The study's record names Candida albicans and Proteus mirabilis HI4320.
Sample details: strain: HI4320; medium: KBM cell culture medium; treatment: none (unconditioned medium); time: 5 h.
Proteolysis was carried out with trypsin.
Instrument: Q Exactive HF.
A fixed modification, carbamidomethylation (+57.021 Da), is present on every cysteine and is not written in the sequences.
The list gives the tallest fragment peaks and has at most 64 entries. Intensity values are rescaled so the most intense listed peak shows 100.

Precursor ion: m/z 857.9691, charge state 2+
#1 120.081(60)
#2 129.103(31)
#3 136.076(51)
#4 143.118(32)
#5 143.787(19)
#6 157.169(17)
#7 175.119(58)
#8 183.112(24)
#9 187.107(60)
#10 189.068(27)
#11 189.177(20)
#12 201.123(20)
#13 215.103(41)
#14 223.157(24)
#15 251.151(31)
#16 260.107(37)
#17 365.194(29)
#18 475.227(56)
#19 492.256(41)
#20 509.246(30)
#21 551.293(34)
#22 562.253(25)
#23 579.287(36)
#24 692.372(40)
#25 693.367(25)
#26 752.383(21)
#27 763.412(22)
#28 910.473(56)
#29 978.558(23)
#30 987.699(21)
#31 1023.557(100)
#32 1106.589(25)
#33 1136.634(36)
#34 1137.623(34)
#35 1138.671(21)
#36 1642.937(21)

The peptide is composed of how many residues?
Its length is 15 residues.

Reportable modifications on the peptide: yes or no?
No, there is none to report.

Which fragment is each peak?
b9 = 1023.557, imm. F = 120.081, a2 = 187.107, y1 = 175.119, y4-NH3 = 475.227, y8 = 910.473, imm. Y = 136.076, b2 = 215.103, y4 = 492.256, b6 = 692.372, b5 = 579.287, y10 = 1136.634, a5 = 551.293, internal HL = 251.151, internal LNH = 365.194, b5-NH3 = 562.253, internal SL-H2O = 183.112, internal HL-CO = 223.157, y7 = 763.412, internal SL = 201.123

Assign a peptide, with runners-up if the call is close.
DVLNHLLFASLPGYR [99%]

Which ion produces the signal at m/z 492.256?
m/z 492.256 represents y4, namely the last 4 residues (PGYR), charge 1+.